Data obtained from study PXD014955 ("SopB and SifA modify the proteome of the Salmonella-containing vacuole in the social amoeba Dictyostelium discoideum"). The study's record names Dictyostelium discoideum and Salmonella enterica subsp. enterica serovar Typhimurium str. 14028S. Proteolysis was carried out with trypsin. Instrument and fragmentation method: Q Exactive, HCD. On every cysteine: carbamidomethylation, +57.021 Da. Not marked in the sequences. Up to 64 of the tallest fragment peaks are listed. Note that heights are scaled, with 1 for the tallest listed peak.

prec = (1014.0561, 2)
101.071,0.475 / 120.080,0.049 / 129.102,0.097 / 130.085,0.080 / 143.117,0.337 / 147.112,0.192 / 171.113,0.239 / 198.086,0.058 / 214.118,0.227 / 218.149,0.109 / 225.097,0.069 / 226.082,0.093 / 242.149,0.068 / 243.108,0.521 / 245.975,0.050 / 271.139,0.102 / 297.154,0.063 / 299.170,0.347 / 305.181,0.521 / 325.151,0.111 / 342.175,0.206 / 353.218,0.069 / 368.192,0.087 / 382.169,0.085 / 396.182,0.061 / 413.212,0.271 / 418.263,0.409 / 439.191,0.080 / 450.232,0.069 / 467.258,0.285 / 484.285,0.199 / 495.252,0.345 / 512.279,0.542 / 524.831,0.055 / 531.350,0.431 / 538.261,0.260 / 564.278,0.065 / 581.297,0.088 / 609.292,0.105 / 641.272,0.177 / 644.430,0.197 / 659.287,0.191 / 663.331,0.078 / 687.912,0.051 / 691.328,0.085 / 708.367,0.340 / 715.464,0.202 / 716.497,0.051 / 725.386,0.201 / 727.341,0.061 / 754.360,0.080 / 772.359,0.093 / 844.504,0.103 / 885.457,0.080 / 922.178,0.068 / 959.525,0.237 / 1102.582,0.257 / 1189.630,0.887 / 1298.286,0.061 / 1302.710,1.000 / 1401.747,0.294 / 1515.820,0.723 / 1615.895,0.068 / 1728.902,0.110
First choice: GIQNVNVLSE[Methyl]DEALLLSAK
Posterior probability: 0.90
Elemental formula: C88H151N23O31 | Error: +1.5 ppm | Explained intensity: 76% | Cleavages seen: 16 of 18 | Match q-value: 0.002 | Species: Dictyostelium discoideum | Order not fixed by the main ion series: G1-I2, N6-V7
Labelled peaks: y1 = 147.112, y2 = 218.149, y3 = 305.181, y4 = 418.263, y5 = 531.350, y6 = 644.430, y7 = 715.464, y8 = 844.504, y9 = 959.525, y10 = 1102.582, y11 = 1189.630, y12 = 1302.710, y14 = 1515.820, y16 = 1728.902, b2 = 171.113, b3 = 299.170, b4 = 413.212, b5 = 512.279, b7 = 725.386, y1-H2O = 129.102, y1-NH3 = 130.085, b4-NH3 = 396.182, b5-NH3 = 495.252, b6-NH3 = 609.292, b7-NH3 = 708.367, a2 = 143.117, a5 = 484.285, NV internal = 214.118, IQ internal = 242.149, QN internal = 243.108, QNV internal = 342.175, imm(Q) = 101.071